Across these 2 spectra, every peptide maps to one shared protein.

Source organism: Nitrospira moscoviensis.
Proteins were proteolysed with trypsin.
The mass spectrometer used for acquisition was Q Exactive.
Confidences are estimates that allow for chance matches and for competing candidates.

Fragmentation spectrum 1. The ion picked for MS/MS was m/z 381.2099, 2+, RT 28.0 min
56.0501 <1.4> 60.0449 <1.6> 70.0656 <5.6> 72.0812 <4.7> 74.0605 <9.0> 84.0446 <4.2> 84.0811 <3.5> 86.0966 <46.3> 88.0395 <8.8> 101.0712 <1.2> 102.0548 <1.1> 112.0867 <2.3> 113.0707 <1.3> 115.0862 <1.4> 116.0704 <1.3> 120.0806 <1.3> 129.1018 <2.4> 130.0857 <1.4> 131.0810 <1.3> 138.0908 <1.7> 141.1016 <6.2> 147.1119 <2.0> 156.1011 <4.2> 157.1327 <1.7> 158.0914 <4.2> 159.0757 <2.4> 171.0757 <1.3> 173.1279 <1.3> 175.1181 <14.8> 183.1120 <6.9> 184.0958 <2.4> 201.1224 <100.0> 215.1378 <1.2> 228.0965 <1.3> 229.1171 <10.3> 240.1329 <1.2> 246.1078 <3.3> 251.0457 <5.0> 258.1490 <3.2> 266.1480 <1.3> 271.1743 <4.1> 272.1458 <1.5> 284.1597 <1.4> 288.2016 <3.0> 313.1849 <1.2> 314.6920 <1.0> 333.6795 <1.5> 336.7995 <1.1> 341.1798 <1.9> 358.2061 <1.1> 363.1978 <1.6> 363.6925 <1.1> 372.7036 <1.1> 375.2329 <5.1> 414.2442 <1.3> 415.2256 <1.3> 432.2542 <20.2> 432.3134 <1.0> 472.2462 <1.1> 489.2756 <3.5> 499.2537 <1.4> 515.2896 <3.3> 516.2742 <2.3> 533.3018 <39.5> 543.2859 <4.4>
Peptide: DLTGSLR
Certainty: high
Interpreted peaks: Imm-S at 60.0449, Imm-T at 74.0605, Imm-L/I at 86.0966, a1+ at 88.0395, Imm-R-NH3 at 112.0867, internal TG-CO at 131.0810, y1-NH3+ at 158.0914, internal TG at 159.0757, y1+ at 175.1181, a2+ at 201.1224, internal LT at 215.1378, internal TGS-H2O at 228.0965, b2+ at 229.1171, internal TGS at 246.1078, y5-H2O++ at 258.1490, y2-NH3+ at 271.1743, y2+ at 288.2016, y6-H2O++ at 314.6920, y3-NH3+ at 358.2061, y3+ at 375.2329, y4-H2O+ at 414.2442, y4-NH3+ at 415.2256, y4+ at 432.2542, y5-H2O+ at 515.2896, y5-NH3+ at 516.2742, y5+ at 533.3018

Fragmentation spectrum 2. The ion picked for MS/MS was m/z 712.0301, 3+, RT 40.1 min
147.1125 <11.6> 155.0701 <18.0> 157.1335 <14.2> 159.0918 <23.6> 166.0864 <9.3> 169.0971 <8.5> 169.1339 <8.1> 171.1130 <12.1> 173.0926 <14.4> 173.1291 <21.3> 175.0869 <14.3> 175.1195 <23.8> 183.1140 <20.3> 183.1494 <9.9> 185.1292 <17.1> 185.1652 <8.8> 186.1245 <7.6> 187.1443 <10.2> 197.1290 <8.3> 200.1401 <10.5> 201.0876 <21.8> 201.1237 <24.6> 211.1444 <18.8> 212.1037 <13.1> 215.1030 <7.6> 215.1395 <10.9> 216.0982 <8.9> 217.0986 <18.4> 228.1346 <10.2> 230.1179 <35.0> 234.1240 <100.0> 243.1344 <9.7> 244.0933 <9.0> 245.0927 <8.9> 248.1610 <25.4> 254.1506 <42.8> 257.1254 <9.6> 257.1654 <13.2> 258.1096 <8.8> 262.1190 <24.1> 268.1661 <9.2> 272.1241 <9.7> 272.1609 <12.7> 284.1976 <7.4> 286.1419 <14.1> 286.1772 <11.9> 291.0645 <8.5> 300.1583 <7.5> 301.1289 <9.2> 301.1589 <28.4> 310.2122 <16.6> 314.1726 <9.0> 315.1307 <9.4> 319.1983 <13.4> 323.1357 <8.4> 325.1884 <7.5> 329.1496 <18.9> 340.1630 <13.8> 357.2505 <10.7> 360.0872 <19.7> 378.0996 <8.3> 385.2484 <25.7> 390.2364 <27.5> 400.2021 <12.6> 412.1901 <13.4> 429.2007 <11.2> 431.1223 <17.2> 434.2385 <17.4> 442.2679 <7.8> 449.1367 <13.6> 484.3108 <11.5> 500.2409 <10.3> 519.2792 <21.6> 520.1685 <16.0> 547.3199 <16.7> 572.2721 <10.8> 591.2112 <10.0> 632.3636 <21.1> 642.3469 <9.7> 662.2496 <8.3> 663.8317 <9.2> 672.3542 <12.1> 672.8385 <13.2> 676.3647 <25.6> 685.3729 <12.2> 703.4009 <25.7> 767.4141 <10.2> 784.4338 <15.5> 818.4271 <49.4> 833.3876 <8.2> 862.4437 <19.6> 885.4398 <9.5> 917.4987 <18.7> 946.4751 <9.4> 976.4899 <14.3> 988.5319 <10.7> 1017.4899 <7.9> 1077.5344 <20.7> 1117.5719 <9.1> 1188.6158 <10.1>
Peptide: NFGDAAKELAEAVDALEAATK
Certainty: high
Interpreted peaks: y1+ at 147.1125, a2+ at 234.1240, internal GDA at 244.0933, b2-NH3+ at 245.0927, y2+ at 248.1610, internal DAA at 258.1096, b2+ at 262.1190, internal AEA at 272.1241, internal AVD at 286.1419, internal EAV at 300.1583, b3-H2O+ at 301.1289, internal ELA at 314.1726, internal GDAA at 315.1307, y3+ at 319.1983, y4+ at 390.2364, internal DALE at 429.2007, internal AKEL at 442.2679, y5+ at 519.2792, y6+ at 632.3636, y13-H2O++ at 642.3469, y7+ at 703.4009, y8+ at 818.4271, b8+ at 833.3876, y9+ at 917.4987, b9+ at 946.4751, y10+ at 988.5319, y11+ at 1117.5719, y12+ at 1188.6158

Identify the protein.
Uncharacterized protein (NITMOv2_1180, A0A0K2G9G2).

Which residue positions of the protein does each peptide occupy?
NFGDAAKELAEAVDALEAATK (82-102), DLTGSLR (115-121).

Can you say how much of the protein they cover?
28 of 151 residues; coverage 19%.